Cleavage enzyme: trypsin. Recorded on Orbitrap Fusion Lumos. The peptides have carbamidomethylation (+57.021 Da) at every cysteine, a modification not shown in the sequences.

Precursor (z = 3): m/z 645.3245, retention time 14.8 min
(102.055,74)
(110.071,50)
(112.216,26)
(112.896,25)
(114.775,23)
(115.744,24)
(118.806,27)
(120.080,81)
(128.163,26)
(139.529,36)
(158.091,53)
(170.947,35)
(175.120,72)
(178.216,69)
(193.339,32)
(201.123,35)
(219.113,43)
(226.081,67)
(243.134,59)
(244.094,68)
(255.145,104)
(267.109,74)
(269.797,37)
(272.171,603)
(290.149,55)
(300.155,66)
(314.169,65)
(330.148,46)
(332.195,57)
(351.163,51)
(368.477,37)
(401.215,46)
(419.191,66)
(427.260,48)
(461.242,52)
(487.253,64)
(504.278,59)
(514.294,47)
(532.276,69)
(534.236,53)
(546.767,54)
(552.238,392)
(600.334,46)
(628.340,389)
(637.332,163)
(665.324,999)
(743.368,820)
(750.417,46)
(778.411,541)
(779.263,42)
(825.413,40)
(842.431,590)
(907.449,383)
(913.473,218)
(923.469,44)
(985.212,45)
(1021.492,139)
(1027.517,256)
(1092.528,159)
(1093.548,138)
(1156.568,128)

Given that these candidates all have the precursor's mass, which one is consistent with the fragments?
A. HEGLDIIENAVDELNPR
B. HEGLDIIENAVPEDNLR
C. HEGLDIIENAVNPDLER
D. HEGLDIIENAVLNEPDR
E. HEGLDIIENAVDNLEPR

Which one? E, HEGLDIIENAVDNLEPR. Matches (b and y ions) = 17 for A, 15 for B, 16 for C, 16 for D and 19 for E.

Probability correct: 99%
Ions assigned: 102.055 = immonium E, 110.071 = immonium H, 158.091 = y1-NH3, 175.120 = y1, 219.113 = b4++, 226.081 = int(EN-H2O), 243.134 = int(IE), 244.094 = int(EN), 255.145 = y2-NH3, 267.109 = b2, 272.171 = y2, 300.155 = int(EGL), 401.215 = y3, 514.294 = y4, 534.236 = b5-H2O, 546.767 = b10++, 552.238 = b5, 628.340 = y5, 637.332 = a6, 665.324 = b6, 743.368 = y6, 750.417 = a7, 778.411 = b7, 825.413 = y7-NH3, 842.431 = y7, 907.449 = b8, 913.473 = y8, 1021.492 = b9, 1027.517 = y9, 1092.528 = b10, 1156.568 = y10